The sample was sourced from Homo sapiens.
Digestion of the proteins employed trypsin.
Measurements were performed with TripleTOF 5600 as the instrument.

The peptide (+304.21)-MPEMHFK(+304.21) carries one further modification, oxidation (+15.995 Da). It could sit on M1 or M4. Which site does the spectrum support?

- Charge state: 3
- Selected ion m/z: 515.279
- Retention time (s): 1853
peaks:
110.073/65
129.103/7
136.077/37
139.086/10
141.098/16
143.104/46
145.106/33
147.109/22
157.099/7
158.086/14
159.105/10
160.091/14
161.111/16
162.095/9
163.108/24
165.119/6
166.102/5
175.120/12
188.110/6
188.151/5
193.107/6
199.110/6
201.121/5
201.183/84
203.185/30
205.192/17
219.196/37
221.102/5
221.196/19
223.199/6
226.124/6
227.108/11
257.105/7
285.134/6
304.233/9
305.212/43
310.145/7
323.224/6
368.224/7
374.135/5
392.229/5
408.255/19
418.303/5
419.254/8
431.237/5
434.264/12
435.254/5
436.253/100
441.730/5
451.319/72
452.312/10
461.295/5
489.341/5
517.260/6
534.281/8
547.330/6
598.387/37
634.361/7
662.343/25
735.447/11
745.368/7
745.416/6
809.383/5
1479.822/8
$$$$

Fits M4, not M1: b1 at 436.253 and b3 at 662.343. The modification is on M4: (+304.21)-MPEM(+15.99)HFK(+304.21).

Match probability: 0.99
Peak assignments: 451.32 [y1] | 598.39 [y2] | 735.45 [y3] | 368.22 [y3++] | 436.25 [b1] | 662.34 [b3] | 809.38 [b4] | 408.26 [a1] | 634.36 [a3] | 374.14 [internal PEM(+15.99)] | 110.07 [immonium H] | 305.21 [tag ion]